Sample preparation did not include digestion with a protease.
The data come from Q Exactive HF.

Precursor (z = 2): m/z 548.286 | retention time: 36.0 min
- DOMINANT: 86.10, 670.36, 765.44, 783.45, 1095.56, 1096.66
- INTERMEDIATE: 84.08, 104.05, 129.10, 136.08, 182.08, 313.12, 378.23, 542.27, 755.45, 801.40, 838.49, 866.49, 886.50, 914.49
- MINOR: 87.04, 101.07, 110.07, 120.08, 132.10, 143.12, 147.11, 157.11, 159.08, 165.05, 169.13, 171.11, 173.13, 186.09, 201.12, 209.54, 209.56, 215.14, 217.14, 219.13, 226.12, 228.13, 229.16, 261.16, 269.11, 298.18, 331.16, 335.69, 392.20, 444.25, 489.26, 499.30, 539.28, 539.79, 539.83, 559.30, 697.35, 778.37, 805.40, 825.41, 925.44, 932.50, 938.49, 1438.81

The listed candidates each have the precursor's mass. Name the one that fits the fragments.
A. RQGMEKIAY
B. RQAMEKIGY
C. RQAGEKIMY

Answer: C
Matched b and y ions stand at 2 for A, 2 for B and 7 for C.

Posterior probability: 0.99
Annotated peaks: K-17 immonium = 84.08; L/I immonium = 86.10; Q immonium = 101.07; M immonium = 104.05; Y immonium = 136.08; y1 = 182.08; y2 = 313.12; b6^2 = 335.69; parent-18^2 = 539.28; b5 = 542.27; b6 = 670.36; a7 = 755.45; b7-18 = 765.44; b7 = 783.45; a8 = 886.50; b8 = 914.49; parent = 1095.56